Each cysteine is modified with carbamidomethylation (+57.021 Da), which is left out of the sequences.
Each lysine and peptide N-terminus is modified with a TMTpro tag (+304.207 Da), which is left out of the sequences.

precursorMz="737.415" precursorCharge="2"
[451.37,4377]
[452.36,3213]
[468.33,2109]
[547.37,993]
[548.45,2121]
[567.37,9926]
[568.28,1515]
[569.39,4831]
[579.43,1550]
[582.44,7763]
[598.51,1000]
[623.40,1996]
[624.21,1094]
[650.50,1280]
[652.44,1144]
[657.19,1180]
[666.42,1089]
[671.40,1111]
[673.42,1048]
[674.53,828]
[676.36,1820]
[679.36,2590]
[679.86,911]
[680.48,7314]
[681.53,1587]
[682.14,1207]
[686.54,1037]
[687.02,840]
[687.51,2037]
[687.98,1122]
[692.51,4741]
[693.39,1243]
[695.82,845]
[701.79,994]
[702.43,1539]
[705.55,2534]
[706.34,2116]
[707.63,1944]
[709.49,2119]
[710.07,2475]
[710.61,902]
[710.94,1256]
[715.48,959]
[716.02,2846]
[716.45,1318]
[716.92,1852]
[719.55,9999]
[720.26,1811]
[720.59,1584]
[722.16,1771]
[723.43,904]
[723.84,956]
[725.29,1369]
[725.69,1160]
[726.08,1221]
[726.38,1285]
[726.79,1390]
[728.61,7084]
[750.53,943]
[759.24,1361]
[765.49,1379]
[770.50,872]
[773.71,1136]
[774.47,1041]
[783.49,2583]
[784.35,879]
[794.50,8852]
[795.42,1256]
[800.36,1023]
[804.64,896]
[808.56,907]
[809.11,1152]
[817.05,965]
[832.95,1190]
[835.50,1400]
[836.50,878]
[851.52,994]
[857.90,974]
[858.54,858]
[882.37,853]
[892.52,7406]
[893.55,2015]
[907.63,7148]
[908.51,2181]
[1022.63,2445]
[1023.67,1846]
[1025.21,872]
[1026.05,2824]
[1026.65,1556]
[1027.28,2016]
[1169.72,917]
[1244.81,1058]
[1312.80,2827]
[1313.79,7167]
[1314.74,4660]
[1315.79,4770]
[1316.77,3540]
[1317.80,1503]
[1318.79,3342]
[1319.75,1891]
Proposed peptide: FDLPDMK
Reliability: 0.90
Next best: nothing close
Elemental formula: C55[13C]14H110N10[15N]4O18S | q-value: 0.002 | Precursor neutral mass: 1472.815 Da | Residues the ladder does not order: P4-D5
Assignments: 451.37 -> y1, 567.37 -> b2, 568.28 -> b2 M+1, 582.44 -> y2, 652.44 -> a3, 680.48 -> b3, 681.53 -> b3 M+1, 728.61 -> precursor-H2O++, 794.50 -> y4, 795.42 -> y4 M+1, 892.52 -> b5, 893.55 -> b5 M+1, 907.63 -> y5, 908.51 -> y5 M+1, 1022.63 -> y6

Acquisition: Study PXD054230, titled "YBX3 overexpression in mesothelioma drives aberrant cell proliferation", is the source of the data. The sample was sourced from Homo sapiens. Conditions of this sample: material: cultured cells; extract: OOPS interface (RNA-bound proteins); mixed conditions: mesothelioma patient-derived cell lines 7T, 8T, 13T and healthy primary control cells. Digested with trypsin. The fragmentation method was CID, and the measurements were made on Orbitrap Fusion Lumos. Fragments were measured at unit resolution, so match them within 0.5 m/z.